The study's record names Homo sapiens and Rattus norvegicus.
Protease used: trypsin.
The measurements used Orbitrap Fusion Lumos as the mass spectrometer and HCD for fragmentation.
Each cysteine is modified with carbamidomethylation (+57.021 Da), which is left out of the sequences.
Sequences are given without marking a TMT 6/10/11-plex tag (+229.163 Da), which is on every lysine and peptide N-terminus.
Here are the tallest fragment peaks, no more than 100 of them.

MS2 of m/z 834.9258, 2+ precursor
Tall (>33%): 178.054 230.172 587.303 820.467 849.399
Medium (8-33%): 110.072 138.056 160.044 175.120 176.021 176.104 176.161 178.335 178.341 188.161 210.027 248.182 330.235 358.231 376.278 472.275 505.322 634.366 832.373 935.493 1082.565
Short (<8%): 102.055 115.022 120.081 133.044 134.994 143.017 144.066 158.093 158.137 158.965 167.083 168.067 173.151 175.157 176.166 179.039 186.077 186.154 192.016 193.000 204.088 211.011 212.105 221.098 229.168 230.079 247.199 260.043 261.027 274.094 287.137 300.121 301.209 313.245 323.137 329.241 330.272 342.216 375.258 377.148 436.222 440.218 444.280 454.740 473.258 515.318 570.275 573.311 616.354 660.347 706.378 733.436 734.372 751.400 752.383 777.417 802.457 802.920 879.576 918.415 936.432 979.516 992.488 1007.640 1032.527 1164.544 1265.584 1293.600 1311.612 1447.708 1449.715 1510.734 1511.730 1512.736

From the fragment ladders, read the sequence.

The precursor, m/z 834.9258 with charge state 2+, has neutral mass 1667.837 Da.

Beginning at water plus a proton (19.018), read the y ions from the C-terminus:
y1 376.278: +357.260 = K(+229.16)
y2 505.322: +129.044 = E
y3 634.366: +129.044 = E
y4 733.436: +99.070 = V
y5 820.467: +87.031 = S
y6 935.493: +115.026 = maybe D
y7 1082.565: +147.072 = F
Step from the final y ion to the whole peptide (MH+): 586.28 = residues left unassigned

b ions in order from the N-terminus, measured from a proton (1.007):
b1 358.231: +357.224 = Q with the terminal +229.16
b2 472.275: +114.044 = N
b3 587.303: +115.028 = D
b4 734.372: +147.069 = F
b5 849.399: +115.027 = maybe D
b6 936.432: +87.033 = S
b8 1164.544: +228.112 = possibly D + L/I, or E + V, or M + P
From the final b ion to the full peptide (MH+, water subtracted): 486.29 = possibly E + K(+229.16)

Sequence with mass gaps: QNDF<gap 115.027>SVEEK.

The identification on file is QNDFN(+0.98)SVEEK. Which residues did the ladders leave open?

115.027: N(+0.98), 115.027 by calculation
Calculated mass 1667.841 Da; observed 1667.837 Da.

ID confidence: 99%
Fragment assignments: 102.06 imm. E, 120.08 imm. F, 230.17 whole tag, 330.24 a1, 358.23 b1, 376.28 y1, 377.15 internal-NDF, 444.28 a2, 472.28 b2, 505.32 y2, 570.28 b3-NH3, 587.30 b3, 616.35 y3-H2O, 634.37 y3, 706.38 a4, 733.44 y4, 734.37 b4, 802.46 y5-H2O, 820.47 y5, 832.37 b5-NH3, 849.40 b5, 918.42 b6-H2O, 935.49 y6, 936.43 b6, 1082.57 y7, 1164.54 b8